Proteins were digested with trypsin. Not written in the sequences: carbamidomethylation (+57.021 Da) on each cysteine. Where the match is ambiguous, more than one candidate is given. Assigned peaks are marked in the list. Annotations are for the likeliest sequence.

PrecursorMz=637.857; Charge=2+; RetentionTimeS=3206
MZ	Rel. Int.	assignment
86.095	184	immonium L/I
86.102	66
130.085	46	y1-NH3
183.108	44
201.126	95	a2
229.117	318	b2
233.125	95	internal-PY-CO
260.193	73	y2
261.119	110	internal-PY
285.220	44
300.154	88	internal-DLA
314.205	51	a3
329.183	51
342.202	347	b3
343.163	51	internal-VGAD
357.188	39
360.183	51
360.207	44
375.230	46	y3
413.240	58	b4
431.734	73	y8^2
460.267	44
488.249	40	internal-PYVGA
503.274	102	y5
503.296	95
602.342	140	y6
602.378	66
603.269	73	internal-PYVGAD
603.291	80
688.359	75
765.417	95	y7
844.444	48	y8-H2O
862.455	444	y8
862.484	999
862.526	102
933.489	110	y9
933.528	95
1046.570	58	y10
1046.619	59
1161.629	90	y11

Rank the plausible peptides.
1. IDLAPYVGADLK | 0.99

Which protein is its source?
Urease accessory protein UreG (ureG, Q09066, Helicobacter pylori), residues 147 to 158.

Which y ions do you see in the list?
y2, y3, y5, y6, y7, y8, y9, y10 and y11.